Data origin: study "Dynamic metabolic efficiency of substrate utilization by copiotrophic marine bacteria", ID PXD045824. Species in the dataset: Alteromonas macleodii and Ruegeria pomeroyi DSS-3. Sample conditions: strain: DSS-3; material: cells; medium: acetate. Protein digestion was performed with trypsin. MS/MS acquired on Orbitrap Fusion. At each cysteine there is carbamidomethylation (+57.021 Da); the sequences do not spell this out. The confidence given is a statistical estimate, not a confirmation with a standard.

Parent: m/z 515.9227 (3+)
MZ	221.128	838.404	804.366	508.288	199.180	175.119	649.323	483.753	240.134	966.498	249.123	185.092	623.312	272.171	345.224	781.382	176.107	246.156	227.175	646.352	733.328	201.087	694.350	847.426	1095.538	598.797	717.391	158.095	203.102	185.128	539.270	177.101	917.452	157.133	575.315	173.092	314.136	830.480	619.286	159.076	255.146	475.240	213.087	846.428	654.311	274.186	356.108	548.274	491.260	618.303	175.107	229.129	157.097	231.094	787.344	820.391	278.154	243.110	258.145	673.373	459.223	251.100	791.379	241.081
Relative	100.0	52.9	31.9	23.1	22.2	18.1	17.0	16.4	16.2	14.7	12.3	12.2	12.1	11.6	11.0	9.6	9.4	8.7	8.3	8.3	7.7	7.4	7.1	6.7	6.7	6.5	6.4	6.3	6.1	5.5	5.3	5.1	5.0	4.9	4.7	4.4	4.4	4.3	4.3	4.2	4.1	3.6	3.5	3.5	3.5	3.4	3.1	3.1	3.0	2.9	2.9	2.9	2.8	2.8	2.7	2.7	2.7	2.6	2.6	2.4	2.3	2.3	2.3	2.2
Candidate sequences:
  TFTTEKGSADYVAR (prob. 99%)
Calculated monoisotopic mass: 1544.7471 Da; Error: -0.5 ppm; Backbone bonds with an ion: 12 of 13; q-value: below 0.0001; Source protein: Uncharacterized protein (SPO2964, Q5LP84); Species: Ruegeria pomeroyi; Order not shown by the fragments: T1-F2
Assignments: 158.095 = y1-NH3; 159.076 = int. SA; 175.107 = int. TT-CO; 175.119 = y1; 185.092 = int. TT-H2O; 203.102 = int. TT; 221.128 = a2; 229.129 = y2-NH3; 240.134 = int. EK-H2O; 246.156 = y2; 249.123 = b2; 258.145 = int. EK; 345.224 = y3; 475.240 = y9-NH3++; 483.753 = y9++; 491.260 = y4-NH3; 508.288 = y4; 539.270 = y10-H2O++; 548.274 = y10++; 598.797 = y11++; 623.312 = y5; 649.323 = y12++; 694.350 = y6; 781.382 = y7; 820.391 = y8-H2O; 838.404 = y8; 966.498 = y9; 1095.538 = y10
Probable co-eluting peptide: IIANSMEPR, 2+, precursor 515.77. Ions: 227.175 = b2; 272.171 = y2; 619.286 = y5; 733.328 = y6; 804.366 = y7; 917.452 = y8